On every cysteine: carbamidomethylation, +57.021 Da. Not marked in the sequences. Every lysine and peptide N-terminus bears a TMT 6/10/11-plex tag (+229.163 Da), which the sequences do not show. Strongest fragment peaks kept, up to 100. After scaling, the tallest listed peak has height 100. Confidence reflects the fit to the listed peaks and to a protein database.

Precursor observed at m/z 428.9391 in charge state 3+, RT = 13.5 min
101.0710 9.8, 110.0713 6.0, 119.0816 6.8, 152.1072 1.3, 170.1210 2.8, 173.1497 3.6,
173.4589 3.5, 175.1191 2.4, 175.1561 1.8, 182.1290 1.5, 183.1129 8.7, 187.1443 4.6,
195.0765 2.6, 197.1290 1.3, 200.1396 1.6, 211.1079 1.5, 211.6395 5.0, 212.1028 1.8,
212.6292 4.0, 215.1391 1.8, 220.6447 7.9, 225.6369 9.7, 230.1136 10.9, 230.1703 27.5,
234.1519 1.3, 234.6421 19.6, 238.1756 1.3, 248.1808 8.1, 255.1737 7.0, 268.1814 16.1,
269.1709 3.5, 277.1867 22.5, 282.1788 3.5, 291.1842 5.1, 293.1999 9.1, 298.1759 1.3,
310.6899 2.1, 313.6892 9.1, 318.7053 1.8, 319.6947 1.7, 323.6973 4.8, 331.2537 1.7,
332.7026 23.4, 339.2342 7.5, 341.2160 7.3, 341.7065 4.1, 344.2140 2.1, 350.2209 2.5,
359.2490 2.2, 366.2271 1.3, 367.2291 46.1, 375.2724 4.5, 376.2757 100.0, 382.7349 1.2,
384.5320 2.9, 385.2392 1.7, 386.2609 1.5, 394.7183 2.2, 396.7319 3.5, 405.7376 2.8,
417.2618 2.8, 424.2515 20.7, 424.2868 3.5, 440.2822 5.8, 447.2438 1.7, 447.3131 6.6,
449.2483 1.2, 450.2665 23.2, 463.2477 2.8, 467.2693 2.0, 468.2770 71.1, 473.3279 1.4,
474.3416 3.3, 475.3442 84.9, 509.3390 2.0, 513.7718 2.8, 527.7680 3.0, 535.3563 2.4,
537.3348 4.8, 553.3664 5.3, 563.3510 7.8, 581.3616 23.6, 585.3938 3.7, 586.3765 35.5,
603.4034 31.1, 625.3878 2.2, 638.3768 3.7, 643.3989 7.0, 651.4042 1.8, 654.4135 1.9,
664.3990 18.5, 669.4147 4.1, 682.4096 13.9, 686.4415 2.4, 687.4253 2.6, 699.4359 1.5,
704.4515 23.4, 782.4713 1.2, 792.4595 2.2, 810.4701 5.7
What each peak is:
- imm Q, 101.0710
- imm H, 110.0713
- TL-CO internal, 187.1443
- TL-H2O internal, 197.1290
- TQ-H2O internal, 212.1028
- TL internal, 215.1391
- b2-H2O++, 225.6369
- TQ internal, 230.1136
- whole tag, 230.1703
- b2++, 234.6421
- y2++, 238.1756
- b3-H2O++, 282.1788
- b3++, 291.1842
- b4-H2O++, 332.7026
- a1, 339.2342
- b4++, 341.7065
- y4-NH3++, 344.2140
- y1-NH3, 359.2490
- b1, 367.2291
- y1, 376.2757
- b5-H2O++, 396.7319
- b5++, 405.7376
- a2, 440.2822
- b2-H2O, 450.2665
- b2, 468.2770
- y2, 475.3442
- a3, 553.3664
- b3-H2O, 563.3510
- b3, 581.3616
- y3-H2O, 585.3938
- y3-NH3, 586.3765
- y3, 603.4034
- a4, 654.4135
- b4-H2O, 664.3990
- b4, 682.4096
- y4-H2O, 686.4415
- y4-NH3, 687.4253
- y4, 704.4515
- a5, 782.4713
- b5-H2O, 792.4595
- b5, 810.4701
Ranked matches:
1. HTLTQVK | 0.99
Mass error: -1.0 ppm
Explained intensity: 72%
Cleavages seen: 6 of 6
Source protein: T-complex protein 1 subunit zeta-2 (CCT6B, Q92526)

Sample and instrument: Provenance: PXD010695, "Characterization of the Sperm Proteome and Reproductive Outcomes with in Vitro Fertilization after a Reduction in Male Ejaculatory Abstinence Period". Species sampled: Homo sapiens. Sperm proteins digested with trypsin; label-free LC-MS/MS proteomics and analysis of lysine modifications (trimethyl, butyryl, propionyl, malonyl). Proteins were digested with trypsin. Setup: Orbitrap Fusion, HCD.